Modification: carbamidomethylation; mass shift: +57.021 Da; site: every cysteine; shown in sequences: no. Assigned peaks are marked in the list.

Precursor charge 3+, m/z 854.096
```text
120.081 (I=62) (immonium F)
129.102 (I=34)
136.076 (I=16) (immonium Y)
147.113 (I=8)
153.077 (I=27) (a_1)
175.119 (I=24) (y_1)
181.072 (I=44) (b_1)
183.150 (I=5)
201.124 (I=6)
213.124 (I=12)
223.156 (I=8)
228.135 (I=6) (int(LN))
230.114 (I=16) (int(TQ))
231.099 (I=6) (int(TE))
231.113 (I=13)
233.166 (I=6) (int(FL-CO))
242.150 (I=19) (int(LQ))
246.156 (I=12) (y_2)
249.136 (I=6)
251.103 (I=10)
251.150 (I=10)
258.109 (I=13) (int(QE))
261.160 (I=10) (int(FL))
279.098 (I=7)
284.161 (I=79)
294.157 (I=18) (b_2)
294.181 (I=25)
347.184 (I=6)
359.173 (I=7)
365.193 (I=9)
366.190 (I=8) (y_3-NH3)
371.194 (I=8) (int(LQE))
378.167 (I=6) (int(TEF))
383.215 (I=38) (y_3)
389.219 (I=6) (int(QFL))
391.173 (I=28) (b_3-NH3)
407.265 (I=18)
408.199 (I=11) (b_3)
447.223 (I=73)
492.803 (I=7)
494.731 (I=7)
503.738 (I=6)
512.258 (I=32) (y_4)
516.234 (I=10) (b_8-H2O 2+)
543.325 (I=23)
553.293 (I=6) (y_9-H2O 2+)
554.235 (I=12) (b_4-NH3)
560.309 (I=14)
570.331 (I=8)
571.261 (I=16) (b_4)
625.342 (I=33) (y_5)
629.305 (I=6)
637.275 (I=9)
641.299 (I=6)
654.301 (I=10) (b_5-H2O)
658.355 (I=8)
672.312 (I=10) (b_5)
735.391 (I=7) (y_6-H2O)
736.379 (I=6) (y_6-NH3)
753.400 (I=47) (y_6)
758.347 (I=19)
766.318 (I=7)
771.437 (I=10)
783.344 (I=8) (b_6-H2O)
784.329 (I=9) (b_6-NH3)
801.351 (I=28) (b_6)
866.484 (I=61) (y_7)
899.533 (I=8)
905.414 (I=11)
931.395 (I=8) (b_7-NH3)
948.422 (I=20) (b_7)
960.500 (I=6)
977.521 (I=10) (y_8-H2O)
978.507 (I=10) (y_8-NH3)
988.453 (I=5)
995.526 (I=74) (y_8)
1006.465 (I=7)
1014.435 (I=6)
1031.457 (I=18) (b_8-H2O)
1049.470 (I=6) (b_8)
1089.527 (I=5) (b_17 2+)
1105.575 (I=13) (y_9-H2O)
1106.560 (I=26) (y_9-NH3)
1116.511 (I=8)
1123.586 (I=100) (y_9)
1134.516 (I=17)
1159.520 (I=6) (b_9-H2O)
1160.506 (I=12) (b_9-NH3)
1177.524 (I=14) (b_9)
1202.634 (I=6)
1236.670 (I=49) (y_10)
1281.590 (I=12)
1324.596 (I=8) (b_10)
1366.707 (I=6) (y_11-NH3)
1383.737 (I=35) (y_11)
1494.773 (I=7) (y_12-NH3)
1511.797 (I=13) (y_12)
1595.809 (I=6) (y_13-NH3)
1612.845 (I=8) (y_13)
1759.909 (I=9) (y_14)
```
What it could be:
* (carb)-HLNYTEFTQFLQELQLEHAR | 99%
PTMs: carbamylation on the N-terminus
Molecular formula: C115H170N32O35
Theoretical neutral mass: 2559.2506 Da
Share of listed intensity explained: 67%
From protein: Electrogenic aspartate/glutamate antiporter SLC25A12, mitochondrial (SLC25A12, O75746)
Location: 144-163
Species: Homo sapiens
Neutral mass: 2559.266 Da
Residues whose order the peaks leave open: none

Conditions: The biological material was derived from Homo sapiens. Sample details: clinical group: histologically normal; time: adult; material: natural killer cells; extract: basic reversed-phase peptide fractionation; method: basic reversed-phase fractionation, LTQ Orbitrap Elite; fraction: 14. The proteins had been digested by trypsin. The method of fragmentation was HCD.